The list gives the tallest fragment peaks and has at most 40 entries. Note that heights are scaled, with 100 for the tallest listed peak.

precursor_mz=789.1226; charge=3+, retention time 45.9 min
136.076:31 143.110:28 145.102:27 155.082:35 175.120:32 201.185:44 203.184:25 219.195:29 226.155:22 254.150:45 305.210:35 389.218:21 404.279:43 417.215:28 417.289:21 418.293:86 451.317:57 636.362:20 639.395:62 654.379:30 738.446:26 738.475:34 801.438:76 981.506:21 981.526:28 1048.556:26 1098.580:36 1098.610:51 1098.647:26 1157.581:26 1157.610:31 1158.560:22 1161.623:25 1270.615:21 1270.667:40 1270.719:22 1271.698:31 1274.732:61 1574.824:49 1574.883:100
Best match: [iTRAQ8plex]-VSYFPTVPGVYIVSTK[iTRAQ8plex]
Chance of being right: 90%
Runners-up: nothing close
Modified residues: an iTRAQ 8-plex tag on the N-terminus and an iTRAQ 8-plex tag on K16 | Error: -4.0 ppm | Share of listed intensity explained: 34% | Taxon: Felis catus | Stretches of unproven order: S2-Y3, P5-V7, P8-V13, S14-T15
Matched peaks:
Imm-Y 136.076
internal VPG 254.150
whole tag 305.210
b1 404.279
internal PGVY 417.215
y1 451.317
b3-H2O 636.362
y3 639.395
b3 654.379
b4 801.438
b6-H2O 981.526
b7 1098.610

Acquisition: The sample material stems from Felis catus. The sample: time: 7 days post-infection. The protease used was trypsin. Spectra from TripleTOF 5600.